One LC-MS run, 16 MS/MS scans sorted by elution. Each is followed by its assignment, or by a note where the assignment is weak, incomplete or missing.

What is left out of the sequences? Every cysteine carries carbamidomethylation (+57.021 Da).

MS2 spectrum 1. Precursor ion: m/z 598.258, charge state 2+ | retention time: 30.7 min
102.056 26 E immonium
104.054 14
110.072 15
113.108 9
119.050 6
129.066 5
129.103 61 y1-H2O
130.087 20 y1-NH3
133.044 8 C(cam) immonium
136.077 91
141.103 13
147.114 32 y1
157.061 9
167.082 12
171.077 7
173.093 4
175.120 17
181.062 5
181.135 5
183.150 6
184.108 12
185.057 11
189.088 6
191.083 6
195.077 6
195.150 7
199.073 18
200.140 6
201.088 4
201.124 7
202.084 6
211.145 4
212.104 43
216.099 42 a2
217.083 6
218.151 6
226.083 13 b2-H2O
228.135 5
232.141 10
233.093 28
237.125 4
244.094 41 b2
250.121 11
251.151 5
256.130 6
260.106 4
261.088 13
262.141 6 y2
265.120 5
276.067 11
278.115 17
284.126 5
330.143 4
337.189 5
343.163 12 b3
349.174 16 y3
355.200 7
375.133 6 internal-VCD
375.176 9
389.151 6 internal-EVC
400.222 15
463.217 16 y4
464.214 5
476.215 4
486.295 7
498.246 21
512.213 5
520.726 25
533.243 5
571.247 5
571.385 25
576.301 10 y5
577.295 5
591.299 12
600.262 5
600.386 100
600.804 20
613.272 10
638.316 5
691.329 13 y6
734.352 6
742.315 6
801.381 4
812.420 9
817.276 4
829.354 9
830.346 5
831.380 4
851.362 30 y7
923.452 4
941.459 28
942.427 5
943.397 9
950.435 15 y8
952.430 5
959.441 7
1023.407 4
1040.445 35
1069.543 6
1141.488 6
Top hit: NEVCDLNSDK as its M+2 isotope (90%)

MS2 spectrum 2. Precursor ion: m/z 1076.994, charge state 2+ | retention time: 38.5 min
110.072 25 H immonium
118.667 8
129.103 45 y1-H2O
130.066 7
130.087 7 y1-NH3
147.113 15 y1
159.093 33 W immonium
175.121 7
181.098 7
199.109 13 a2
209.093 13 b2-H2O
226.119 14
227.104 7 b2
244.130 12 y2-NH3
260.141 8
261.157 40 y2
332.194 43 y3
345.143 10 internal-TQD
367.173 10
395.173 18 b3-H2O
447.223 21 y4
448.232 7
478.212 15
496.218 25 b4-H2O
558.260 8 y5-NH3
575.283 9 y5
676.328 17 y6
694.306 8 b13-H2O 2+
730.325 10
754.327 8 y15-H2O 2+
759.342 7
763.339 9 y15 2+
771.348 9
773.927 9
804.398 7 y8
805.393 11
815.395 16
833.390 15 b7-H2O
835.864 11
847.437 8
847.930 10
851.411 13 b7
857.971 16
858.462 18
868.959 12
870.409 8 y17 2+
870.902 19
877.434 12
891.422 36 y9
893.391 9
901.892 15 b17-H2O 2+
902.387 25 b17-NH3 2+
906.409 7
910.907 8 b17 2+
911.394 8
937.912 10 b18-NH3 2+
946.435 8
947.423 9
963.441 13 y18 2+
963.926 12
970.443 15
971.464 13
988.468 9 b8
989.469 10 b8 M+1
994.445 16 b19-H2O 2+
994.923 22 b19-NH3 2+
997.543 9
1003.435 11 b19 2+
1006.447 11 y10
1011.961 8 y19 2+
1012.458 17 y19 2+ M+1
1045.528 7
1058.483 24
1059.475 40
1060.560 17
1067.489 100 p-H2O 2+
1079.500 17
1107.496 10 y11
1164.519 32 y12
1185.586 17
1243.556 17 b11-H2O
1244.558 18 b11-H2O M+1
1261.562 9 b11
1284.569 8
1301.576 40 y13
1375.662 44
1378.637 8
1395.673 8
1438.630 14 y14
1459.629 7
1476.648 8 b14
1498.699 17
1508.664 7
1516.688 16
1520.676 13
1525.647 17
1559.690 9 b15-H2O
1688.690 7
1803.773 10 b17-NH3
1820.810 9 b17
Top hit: EPWTLSHHGTDSGATQDANK as its M+1 isotope (99%)

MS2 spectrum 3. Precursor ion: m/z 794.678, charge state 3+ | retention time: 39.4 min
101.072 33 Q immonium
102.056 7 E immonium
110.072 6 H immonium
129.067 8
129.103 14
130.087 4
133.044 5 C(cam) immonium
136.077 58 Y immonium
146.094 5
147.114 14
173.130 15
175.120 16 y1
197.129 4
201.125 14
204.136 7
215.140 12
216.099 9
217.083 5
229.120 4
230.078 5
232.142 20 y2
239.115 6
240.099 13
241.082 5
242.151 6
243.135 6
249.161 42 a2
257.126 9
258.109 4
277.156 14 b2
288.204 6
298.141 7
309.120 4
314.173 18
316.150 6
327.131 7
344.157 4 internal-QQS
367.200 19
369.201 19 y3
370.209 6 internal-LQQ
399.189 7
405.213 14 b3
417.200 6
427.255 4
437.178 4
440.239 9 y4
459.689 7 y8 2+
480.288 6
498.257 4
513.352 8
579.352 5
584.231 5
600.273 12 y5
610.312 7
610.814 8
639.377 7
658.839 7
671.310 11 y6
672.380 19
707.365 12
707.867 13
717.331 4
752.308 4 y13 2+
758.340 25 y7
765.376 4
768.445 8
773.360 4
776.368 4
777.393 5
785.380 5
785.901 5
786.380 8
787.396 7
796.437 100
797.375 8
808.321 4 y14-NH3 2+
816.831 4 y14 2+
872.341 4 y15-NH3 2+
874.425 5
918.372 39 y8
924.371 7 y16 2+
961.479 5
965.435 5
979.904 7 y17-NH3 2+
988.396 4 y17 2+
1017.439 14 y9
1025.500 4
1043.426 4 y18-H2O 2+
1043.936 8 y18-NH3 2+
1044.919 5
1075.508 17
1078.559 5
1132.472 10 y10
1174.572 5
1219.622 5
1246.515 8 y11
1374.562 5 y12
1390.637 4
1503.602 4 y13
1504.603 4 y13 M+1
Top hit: YLQQSQEEQNDVCSACAHGR as its M+2 isotope (99%)

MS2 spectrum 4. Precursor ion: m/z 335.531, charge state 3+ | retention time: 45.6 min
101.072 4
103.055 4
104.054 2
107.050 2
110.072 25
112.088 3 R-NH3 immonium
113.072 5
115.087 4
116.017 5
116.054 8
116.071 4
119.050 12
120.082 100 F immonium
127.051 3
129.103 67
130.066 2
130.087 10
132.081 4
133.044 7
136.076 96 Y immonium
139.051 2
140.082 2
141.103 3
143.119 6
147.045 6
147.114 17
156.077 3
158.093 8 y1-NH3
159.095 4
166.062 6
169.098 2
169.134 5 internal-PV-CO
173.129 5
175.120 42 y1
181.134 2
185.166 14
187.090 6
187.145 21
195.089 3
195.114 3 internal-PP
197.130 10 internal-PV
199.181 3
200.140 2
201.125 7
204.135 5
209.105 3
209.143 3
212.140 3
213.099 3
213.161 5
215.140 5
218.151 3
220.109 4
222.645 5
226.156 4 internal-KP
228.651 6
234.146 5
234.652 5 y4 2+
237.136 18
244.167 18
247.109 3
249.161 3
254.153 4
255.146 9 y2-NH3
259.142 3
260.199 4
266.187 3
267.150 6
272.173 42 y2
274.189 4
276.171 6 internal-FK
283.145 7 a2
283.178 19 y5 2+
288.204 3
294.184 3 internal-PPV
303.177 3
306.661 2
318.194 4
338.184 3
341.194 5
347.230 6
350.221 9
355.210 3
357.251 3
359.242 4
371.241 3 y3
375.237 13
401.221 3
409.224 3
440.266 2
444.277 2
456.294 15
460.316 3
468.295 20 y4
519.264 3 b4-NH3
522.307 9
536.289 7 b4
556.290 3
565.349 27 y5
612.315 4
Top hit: YFKPPVPR as its M+1 isotope (99%)

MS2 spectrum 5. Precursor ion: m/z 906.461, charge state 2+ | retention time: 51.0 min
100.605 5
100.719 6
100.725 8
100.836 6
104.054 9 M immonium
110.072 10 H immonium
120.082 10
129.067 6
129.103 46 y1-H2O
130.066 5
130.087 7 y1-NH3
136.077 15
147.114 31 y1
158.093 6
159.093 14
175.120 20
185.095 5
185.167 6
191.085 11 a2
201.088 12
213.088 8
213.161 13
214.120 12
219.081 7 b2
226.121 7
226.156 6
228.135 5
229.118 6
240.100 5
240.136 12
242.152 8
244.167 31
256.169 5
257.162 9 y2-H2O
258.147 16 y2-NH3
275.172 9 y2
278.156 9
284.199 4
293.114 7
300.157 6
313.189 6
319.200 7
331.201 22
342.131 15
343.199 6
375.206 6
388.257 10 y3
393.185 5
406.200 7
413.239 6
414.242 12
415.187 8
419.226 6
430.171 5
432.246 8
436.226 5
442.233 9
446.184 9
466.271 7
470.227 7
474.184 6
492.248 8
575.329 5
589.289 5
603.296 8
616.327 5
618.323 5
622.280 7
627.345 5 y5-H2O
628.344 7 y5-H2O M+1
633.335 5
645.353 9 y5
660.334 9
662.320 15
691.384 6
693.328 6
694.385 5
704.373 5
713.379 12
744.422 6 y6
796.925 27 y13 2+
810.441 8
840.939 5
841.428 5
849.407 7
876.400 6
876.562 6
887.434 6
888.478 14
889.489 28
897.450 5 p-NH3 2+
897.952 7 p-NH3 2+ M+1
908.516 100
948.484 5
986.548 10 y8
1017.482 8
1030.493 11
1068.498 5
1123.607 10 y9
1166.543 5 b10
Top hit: MSPDEKHELVEQLQK as its M+1 isotope (99%)

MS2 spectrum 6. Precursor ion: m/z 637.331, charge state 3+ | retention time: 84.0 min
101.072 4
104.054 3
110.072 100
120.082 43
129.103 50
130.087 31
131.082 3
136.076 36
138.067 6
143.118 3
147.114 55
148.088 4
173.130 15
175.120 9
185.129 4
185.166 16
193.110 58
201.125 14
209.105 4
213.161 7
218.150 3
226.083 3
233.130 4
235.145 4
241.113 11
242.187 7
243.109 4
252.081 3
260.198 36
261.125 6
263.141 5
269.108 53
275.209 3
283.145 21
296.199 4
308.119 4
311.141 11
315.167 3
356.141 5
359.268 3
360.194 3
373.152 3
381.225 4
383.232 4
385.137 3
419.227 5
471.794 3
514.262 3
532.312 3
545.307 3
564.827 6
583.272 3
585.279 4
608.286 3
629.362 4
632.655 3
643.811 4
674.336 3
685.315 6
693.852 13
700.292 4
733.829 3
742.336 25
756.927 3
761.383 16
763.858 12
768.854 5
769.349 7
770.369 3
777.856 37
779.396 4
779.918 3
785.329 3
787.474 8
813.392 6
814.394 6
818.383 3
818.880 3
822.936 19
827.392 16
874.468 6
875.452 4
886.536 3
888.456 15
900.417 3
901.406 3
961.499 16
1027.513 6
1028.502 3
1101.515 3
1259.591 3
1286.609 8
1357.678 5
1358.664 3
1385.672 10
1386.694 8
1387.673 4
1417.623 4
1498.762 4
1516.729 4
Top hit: not identified

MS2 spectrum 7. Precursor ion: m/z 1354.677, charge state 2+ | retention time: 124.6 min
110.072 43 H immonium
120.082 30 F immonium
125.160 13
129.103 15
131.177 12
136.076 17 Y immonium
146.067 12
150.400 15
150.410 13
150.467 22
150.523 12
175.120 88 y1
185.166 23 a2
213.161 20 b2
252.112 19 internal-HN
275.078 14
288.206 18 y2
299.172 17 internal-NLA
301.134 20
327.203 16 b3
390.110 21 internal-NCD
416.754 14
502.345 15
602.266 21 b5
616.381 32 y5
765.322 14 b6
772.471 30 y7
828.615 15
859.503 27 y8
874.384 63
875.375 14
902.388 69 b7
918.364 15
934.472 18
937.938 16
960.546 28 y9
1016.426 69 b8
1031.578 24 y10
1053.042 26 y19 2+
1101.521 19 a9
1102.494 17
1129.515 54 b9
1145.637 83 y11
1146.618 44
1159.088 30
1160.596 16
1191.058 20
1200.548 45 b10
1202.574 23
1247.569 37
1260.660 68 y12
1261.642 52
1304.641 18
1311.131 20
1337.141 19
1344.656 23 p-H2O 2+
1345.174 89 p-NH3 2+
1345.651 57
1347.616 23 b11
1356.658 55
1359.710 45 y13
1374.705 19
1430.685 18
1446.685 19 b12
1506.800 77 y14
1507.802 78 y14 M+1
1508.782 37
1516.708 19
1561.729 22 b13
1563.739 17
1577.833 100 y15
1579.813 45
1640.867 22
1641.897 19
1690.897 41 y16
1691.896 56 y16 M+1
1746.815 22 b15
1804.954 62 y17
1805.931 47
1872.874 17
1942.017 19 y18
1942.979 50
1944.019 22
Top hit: VLNCDYHNLAFVDNATSGVNTILR as its M+2 isotope (99%)

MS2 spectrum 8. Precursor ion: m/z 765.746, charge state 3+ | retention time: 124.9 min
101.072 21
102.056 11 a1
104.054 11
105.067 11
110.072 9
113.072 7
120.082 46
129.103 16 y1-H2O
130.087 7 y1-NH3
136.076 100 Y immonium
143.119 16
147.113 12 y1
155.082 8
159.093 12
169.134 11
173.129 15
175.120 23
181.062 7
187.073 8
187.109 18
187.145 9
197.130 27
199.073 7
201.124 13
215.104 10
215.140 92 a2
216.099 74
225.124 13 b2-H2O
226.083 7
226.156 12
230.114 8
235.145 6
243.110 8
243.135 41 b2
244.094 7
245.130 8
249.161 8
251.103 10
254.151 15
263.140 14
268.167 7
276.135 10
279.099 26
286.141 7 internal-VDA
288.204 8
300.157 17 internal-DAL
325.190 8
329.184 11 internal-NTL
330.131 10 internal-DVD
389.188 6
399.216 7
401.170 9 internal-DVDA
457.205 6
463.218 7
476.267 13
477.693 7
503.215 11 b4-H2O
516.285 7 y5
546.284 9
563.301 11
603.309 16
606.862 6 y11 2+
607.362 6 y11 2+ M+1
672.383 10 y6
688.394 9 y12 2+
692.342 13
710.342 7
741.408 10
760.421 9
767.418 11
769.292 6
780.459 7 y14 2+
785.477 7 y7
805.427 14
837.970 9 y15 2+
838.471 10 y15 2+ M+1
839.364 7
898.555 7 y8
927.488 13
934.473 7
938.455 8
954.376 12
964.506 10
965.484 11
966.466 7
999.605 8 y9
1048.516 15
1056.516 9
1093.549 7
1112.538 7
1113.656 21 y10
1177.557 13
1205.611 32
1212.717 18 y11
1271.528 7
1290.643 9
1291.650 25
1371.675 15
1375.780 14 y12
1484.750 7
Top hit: ELYDVDALYVNTLIRPNGTK as its M+1 isotope (99%)

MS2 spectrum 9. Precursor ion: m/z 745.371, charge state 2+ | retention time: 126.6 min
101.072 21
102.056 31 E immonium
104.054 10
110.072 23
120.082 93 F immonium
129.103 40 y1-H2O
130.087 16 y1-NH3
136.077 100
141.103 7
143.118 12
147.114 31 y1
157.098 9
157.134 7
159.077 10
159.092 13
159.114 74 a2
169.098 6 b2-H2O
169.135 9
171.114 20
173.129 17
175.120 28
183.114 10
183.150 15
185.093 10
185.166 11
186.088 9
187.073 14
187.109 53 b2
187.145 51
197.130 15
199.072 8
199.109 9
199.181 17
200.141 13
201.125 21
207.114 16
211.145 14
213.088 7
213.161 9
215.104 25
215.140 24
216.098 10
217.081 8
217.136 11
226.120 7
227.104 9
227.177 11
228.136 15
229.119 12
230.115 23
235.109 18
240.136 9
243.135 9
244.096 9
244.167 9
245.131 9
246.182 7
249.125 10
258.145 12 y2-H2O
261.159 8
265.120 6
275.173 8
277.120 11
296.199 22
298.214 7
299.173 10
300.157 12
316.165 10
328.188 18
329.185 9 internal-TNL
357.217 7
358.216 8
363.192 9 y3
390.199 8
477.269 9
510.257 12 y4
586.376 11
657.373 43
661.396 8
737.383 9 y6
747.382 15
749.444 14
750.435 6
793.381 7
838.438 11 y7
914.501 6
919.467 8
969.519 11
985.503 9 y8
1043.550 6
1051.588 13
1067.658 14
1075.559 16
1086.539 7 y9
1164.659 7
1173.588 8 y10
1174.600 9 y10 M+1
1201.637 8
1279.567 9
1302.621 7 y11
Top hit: SVESTFTNLFSEK as its M+1 isotope (99%)

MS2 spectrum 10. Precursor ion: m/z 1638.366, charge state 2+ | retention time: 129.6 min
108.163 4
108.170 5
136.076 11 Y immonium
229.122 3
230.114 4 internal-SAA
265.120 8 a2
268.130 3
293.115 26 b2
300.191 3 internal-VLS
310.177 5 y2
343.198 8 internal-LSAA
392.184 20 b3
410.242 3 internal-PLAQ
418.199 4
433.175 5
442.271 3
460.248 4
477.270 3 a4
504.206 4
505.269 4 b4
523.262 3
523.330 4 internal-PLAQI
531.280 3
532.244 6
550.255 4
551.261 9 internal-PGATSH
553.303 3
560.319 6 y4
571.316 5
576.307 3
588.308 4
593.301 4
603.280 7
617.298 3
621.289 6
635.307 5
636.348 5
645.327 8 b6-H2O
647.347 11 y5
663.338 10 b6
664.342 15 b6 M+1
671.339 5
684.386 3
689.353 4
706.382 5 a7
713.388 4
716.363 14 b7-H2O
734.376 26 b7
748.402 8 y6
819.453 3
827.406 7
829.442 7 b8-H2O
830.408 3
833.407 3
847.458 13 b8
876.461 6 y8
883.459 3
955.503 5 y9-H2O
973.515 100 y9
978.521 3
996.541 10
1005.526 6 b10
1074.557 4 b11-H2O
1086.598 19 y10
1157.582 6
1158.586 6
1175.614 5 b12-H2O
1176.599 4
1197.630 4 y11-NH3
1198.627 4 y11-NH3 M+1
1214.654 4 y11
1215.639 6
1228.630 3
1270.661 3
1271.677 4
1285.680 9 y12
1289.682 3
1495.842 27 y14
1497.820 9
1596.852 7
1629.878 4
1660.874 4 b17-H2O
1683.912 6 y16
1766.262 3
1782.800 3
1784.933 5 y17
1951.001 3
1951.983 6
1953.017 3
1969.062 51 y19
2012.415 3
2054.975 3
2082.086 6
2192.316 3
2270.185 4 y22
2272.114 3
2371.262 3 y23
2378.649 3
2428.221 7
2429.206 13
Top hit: YEVLSAAIGTSTLPSTSTPLAQIPGATSHLYK as its M+1 isotope (98%)

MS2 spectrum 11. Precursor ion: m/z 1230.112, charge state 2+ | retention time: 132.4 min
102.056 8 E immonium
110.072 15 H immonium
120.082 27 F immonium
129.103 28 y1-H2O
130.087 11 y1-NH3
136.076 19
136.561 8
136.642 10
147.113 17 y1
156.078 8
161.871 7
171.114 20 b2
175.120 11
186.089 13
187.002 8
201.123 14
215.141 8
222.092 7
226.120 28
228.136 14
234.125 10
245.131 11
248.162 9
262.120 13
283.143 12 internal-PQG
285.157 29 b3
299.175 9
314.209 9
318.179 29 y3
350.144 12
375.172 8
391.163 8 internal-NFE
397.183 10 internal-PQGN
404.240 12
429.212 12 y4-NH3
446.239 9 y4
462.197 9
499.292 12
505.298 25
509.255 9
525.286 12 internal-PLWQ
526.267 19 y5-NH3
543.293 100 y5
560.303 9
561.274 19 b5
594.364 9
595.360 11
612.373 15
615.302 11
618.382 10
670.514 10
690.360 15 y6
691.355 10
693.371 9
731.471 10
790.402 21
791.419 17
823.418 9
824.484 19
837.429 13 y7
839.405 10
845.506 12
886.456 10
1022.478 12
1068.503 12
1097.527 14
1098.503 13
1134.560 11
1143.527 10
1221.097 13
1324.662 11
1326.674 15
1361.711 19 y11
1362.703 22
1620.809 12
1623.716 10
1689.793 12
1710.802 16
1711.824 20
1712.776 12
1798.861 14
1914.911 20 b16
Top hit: VANFEVSPDHPLWQFFPQGNK as its M+2 isotope (95%); or VANFEVSPDHPLWQ[Deamidated]FFPQGNK as its M+1 isotope (5%)
The 1 Da shift has two readings: isotope or deamidation.

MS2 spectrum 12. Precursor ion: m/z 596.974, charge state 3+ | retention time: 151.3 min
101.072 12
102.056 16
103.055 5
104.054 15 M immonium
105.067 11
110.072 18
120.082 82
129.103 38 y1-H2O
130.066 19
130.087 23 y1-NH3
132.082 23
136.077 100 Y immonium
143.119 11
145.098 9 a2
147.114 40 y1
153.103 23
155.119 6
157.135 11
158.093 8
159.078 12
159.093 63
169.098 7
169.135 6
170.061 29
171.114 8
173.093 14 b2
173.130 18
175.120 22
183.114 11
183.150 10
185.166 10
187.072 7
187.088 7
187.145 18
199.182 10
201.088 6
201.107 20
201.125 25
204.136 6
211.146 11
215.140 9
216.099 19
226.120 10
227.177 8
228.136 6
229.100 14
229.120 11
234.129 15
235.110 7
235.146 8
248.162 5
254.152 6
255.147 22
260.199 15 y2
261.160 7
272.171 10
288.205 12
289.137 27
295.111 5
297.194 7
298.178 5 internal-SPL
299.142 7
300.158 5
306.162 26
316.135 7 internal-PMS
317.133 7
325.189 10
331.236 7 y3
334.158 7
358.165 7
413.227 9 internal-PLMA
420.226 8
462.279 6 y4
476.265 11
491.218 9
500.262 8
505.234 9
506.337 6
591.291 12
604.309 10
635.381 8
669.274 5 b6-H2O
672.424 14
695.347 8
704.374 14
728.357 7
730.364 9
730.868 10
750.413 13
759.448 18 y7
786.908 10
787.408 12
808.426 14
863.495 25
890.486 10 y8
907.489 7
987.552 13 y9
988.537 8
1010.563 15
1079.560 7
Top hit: TAYYMGIPMSPLMALK as its M+2 isotope (99%)

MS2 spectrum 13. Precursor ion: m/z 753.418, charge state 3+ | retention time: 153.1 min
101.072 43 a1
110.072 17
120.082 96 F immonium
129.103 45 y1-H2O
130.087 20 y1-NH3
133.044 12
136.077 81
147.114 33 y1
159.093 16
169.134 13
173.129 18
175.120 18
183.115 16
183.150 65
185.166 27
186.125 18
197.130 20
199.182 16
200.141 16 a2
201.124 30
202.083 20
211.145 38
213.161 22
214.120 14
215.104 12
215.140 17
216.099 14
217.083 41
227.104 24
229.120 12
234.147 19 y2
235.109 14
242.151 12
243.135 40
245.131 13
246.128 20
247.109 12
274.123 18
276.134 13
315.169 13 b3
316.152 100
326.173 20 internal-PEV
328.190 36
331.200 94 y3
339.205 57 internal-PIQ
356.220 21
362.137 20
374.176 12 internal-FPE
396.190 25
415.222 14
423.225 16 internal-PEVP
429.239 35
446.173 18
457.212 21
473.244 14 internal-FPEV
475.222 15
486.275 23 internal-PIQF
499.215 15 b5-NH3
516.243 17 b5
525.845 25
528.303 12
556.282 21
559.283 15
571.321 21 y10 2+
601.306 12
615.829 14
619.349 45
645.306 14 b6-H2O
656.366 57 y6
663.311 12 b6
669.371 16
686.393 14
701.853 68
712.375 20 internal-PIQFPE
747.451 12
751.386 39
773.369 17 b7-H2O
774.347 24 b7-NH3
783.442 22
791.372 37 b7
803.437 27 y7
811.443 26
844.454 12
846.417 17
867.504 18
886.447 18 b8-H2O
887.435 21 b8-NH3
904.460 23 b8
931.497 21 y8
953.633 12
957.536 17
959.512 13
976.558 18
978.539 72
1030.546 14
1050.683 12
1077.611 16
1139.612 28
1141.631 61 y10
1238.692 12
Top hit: QVSNSFQILVPIQFPEVPSK as its M+1 isotope (99%)

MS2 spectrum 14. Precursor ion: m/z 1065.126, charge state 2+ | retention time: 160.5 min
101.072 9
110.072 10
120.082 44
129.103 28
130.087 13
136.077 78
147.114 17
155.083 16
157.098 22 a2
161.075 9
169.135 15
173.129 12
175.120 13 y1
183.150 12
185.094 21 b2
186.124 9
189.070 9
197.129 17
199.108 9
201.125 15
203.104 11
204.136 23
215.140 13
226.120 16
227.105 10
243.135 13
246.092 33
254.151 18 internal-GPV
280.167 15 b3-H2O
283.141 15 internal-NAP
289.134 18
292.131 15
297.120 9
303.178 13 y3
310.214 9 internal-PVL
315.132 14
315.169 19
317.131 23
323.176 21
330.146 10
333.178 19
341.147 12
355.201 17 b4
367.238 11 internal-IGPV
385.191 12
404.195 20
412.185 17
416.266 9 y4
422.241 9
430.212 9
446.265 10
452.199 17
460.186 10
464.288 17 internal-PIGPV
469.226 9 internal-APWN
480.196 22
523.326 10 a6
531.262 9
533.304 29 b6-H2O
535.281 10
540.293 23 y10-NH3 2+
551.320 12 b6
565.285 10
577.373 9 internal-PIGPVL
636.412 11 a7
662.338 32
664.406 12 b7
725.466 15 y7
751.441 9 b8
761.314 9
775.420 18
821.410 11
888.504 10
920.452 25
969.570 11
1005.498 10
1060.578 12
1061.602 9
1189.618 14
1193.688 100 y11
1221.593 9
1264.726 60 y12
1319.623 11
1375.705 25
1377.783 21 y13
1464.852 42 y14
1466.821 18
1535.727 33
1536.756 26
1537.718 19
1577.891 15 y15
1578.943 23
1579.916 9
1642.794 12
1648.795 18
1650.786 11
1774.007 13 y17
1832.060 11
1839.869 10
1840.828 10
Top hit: SPIGPVLSIAPWNAPVILGAR as its M+1 isotope (99%)

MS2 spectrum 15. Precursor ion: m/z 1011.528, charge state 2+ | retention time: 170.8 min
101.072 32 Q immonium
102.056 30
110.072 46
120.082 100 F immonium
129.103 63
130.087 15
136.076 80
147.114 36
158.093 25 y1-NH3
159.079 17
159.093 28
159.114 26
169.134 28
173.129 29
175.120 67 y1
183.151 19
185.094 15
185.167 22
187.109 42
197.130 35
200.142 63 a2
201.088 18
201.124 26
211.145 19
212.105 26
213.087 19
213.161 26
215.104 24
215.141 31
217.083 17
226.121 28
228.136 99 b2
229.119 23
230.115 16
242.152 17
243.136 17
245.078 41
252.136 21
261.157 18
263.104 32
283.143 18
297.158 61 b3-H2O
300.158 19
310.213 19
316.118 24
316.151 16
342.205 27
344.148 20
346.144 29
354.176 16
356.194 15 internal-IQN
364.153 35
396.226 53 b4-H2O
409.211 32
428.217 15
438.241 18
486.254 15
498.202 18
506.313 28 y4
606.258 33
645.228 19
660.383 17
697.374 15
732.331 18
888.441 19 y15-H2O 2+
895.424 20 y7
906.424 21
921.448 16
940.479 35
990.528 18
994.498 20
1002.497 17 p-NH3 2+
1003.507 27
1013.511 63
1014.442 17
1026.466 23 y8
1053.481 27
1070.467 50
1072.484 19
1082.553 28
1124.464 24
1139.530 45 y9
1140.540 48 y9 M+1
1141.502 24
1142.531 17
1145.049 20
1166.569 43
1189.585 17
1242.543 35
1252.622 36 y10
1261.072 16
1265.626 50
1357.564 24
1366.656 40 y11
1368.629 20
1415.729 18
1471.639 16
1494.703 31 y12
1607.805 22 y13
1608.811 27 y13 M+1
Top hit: NISVIQNILMNCDIFAR as its M+1 isotope (99%)

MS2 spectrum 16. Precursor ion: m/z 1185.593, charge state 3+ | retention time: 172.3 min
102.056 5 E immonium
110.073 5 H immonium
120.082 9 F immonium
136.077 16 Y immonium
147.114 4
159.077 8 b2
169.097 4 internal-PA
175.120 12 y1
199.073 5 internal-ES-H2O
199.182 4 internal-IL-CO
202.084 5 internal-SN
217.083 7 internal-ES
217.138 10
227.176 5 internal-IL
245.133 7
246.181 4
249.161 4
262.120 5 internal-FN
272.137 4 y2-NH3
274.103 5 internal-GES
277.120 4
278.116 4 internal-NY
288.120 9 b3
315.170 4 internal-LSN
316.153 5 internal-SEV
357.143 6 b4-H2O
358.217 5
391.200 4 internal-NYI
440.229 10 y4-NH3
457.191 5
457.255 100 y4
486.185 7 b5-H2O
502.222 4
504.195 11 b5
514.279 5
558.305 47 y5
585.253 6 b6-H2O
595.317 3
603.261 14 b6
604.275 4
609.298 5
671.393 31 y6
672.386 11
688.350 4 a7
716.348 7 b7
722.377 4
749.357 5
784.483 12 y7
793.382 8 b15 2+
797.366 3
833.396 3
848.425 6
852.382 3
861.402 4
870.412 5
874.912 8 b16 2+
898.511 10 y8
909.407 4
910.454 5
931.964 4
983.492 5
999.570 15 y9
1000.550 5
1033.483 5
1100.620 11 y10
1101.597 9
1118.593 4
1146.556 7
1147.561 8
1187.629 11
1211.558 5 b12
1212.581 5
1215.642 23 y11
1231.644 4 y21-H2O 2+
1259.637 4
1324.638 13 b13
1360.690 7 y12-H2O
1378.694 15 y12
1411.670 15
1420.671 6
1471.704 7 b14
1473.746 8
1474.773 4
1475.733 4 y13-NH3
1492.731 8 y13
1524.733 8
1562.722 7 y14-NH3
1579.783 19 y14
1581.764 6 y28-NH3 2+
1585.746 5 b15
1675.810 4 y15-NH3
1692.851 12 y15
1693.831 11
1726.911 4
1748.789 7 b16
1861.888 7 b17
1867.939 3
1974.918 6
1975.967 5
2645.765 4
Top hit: TGESEVIAETGHIFNYILSNYDTTNILTPANR as its M+1 isotope (99%)

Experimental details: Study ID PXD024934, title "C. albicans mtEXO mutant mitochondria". Origin (species): Candida albicans. Conditions of this sample: material: isolated mitochondria; extract: FASP trypsin digest. Protease: trypsin. The peptide ions were fragmented by HCD; the mass spectrometer was LTQ Orbitrap Elite.